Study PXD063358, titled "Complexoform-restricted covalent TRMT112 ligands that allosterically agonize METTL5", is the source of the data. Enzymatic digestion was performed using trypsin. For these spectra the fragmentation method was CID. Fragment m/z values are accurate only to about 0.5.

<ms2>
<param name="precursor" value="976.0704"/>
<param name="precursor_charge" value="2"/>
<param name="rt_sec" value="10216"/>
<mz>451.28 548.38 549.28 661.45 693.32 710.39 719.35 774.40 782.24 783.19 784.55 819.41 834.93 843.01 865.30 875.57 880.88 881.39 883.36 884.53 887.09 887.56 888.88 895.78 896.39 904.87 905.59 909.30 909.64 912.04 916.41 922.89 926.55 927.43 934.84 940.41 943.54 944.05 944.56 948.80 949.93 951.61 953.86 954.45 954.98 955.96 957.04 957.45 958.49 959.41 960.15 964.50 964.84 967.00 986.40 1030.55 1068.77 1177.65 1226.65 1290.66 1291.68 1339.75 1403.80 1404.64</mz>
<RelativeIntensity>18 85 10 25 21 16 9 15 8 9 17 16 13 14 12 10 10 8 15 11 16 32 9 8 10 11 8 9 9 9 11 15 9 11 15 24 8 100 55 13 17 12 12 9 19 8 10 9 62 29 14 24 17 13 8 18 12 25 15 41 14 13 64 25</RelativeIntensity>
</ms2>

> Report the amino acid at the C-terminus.
Lysine (K).

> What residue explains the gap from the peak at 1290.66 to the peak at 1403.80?
The separation is 113.14, consistent with leucine or isoleucine (L/I) at residue mass 113.08.

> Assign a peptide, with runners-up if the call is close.
(tmtpro)-FM(ox)NAVFFLLPK(tmtpro) 99%

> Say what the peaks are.
y1 451.28, y2 548.38, y3 661.45, y6 1068.77, b4 784.55, b5 883.36, b6 1030.55, b7 1177.65, b8 1290.66, b9 1403.80, parent-H2O++ 967.00, y2 13C 549.28, b8 13C 1291.68, b9 13C 1404.64

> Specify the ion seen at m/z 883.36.
m/z 883.36 represents b5, namely the first 5 residues (FMNAV), charge 1+.